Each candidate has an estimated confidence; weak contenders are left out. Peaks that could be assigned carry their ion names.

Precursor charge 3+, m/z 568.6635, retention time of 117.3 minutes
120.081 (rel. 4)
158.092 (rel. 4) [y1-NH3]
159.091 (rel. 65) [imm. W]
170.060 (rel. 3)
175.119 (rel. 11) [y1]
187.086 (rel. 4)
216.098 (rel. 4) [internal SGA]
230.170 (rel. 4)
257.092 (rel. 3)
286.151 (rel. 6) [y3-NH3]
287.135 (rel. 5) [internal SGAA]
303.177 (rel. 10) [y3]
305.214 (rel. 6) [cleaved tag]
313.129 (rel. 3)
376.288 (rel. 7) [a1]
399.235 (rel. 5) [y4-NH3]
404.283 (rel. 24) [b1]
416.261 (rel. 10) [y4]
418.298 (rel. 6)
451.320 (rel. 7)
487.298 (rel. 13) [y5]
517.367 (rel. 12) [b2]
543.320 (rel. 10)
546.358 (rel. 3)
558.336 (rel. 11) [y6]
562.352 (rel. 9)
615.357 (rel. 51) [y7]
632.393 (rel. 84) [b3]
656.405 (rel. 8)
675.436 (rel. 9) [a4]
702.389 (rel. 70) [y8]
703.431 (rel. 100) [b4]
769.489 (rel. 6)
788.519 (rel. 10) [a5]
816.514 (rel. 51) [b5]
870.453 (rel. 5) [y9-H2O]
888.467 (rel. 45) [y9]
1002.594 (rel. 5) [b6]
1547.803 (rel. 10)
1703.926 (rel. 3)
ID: (+304.21)-VLDAIWSGAALGAR
Match confidence: very strong
Chemical formula: C71[13C]7H127N19[15N]2O21 | Monoisotopic mass: 1702.9691 Da | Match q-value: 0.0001 | Protein match: Nucleolar protein 9 (Nop9, Q8BMC4) | Residues: 564-577 | Organism: Mus musculus | Precursor neutral mass: 1702.969 Da | Residues whose order the peaks leave open: G12-A13

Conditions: Organism of origin: Mus musculus. Recorded for this sample: material: chondrocytes; extract: total protein (unenriched); fraction: 11. Protease used: trypsin. Spectra from Orbitrap Fusion Lumos.